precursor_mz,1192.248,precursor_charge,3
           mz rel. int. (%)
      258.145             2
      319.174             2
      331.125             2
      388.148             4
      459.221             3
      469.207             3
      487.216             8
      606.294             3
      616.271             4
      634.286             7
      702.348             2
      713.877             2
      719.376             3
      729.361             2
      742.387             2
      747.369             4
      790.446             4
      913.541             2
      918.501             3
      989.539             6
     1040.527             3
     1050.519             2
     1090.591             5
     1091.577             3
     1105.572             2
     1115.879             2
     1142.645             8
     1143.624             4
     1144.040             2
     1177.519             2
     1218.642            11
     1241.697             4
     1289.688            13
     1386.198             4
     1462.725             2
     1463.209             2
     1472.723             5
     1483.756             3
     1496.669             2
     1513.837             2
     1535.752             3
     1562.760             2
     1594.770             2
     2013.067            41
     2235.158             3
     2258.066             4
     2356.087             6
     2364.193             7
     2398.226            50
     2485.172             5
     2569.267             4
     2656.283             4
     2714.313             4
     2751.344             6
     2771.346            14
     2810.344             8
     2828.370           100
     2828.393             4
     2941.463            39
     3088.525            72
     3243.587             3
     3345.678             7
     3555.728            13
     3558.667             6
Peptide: GGDTGVFIGGGSGDYRPEAGQLGHAQTAQSASLLSGR
Confidence: high, 99%
Modified residues: none; Elemental formula: C150H236N48O54; Bond coverage: 20 of 36; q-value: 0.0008; Protein match: Erythronolide synthase, modules 1 and 2 (eryA4, A0ABY3YT70); Measured neutral mass: 3573.722 Da
Identified fragments: 319.17 [y3] | 790.45 [y8] | 918.50 [y9] | 989.54 [y10] | 1090.59 [y11] | 1218.64 [y12] | 1289.69 [y13] | 713.88 [y14(2+)] | 1483.76 [y15] | 742.39 [y15(2+)] | 2235.16 [y22] | 2398.23 [y23] | 2714.31 [y27] | 2771.35 [y28] | 1386.20 [y28(2+)] | 2828.37 [y29] | 2941.46 [y30] | 3088.53 [y31] | 3345.68 [y34] | 331.13 [b4] | 388.15 [b5] | 487.22 [b6] | 634.29 [b7] | 747.37 [b8] | 1177.52 [b14] | 1496.67 [b16] | 2485.17 [b26] | 2810.34 [y29-H2O] | 1462.73 [y30-NH3(2+)] | 1535.75 [y31-H2O(2+)] | 469.21 [b6-H2O] | 616.27 [b7-H2O] | 729.36 [b8-H2O] | 459.22 [a6] | 606.29 [a7] | 719.38 [a8] | 258.15 [internal TGV]

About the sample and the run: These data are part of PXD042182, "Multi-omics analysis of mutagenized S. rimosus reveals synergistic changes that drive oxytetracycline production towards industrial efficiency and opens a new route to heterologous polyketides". Source organism: Streptomyces rimosus subsp. rimosus. Experimental condition: material: cells. Digestion was done with trypsin. Measured on Q Exactive HF. Multiply charged fragments may be listed at their singly charged m/z, since the data were charge-deconvoluted.